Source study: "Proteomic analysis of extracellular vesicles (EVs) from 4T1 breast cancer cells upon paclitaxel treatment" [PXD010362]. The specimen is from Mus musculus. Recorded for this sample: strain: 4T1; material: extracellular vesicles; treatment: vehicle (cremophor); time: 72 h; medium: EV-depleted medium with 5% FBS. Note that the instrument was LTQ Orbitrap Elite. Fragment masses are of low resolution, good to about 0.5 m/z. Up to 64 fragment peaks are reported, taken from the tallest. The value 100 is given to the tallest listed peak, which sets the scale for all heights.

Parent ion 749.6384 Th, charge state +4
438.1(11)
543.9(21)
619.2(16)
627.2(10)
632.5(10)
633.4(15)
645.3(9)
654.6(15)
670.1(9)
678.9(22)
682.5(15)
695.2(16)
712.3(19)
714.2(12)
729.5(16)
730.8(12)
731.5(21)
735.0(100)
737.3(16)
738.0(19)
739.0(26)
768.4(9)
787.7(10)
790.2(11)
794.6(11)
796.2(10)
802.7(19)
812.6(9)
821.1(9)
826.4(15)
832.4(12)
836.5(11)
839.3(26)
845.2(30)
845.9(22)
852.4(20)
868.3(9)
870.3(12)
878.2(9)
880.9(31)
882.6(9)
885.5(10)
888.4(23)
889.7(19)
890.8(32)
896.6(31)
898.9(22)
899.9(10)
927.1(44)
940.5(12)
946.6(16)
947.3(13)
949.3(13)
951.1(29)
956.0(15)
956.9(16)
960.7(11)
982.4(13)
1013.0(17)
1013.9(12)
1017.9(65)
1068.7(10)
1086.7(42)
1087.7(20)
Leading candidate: no peptide assigned
Precursor neutral mass: 2994.524 Da